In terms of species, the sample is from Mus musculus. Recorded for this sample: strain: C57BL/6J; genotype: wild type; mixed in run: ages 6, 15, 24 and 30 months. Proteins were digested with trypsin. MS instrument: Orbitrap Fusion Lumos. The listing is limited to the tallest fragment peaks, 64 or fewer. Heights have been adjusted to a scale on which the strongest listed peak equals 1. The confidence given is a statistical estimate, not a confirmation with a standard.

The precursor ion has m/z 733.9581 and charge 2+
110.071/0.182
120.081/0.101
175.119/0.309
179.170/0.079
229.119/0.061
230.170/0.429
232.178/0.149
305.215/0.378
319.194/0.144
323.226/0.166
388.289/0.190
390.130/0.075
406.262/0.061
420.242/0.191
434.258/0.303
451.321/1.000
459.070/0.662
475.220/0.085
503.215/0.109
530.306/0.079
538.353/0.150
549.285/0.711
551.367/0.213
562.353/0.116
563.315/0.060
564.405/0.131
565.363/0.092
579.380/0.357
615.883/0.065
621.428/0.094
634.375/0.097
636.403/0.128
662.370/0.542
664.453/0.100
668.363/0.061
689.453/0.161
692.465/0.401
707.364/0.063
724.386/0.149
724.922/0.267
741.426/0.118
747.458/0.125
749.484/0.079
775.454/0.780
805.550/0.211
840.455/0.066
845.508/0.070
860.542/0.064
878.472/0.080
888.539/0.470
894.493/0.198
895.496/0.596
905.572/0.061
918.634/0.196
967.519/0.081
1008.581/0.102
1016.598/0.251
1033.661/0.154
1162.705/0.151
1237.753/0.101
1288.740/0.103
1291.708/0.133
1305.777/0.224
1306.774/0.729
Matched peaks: 229.119 (int. DL); 305.215 (cleaved tag); 406.262 (a1); 434.258 (b1); 451.321 (y1); 549.285 (b2); 562.353 (y2-NH3); 579.380 (y2); 634.375 (a3); 662.370 (b3); 692.465 (y3); 747.458 (a4); 775.454 (b4); 805.550 (y4); 860.542 (a5); 888.539 (b5); 918.634 (y5); 1016.598 (b6); 1033.661 (y6)
Rank 1: (+304.21)-EDLLLQK(+304.21)
Est. probability: 80%
Runners-up: (+304.21)-EDLLIQK(+304.21) (prob. 15%)